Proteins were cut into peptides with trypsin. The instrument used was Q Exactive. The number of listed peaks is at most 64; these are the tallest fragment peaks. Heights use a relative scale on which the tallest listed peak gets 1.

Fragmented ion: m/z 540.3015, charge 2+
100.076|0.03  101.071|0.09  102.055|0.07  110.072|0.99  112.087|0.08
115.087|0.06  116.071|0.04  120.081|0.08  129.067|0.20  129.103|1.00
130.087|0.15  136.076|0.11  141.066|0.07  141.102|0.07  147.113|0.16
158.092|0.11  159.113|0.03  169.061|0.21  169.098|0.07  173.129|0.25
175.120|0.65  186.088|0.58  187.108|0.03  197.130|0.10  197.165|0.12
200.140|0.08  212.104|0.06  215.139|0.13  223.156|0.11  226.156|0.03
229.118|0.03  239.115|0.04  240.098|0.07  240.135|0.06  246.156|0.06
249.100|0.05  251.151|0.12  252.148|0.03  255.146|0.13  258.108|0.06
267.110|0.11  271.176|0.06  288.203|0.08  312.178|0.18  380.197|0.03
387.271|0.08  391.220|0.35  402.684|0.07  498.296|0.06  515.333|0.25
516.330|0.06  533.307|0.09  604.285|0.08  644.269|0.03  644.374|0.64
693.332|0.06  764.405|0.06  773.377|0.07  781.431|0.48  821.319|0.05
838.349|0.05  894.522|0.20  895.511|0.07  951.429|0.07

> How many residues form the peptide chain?
Peptide length = 9 residues.

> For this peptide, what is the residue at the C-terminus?
Arginine, symbol R.

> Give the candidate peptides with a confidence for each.
GQLHEQVIR (0.99)

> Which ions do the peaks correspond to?
110.07  H immonium
175.12  y1
644.37  y5
186.09  b2
781.43  y6
391.22  y6++
515.33  y4
169.06  b2-NH3
894.52  y7
251.15  int(LH)
158.09  a2
223.16  int(LH-CO)
267.11  int(HE)
101.07  Q immonium
387.27  y3
288.20  y2
112.09  R-NH3 immonium
102.06  E immonium
240.10  int(EQ-H2O)
258.11  int(EQ)
764.41  y6-NH3
271.18  a3
693.33  b6
249.10  int(HE-H2O)
239.12  int(HE-CO)

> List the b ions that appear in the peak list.
b2 and b6.

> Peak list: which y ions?
y1, y2, y3, y4, y5, y6 and y7.

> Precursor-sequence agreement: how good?
The m/z should be 540.3014 in theory, so the error is +0.1 ppm.

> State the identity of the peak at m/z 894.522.
The peak at m/z 894.522 is assigned to y7, which represents the last 7 residues (LHEQVIR), charge 1+.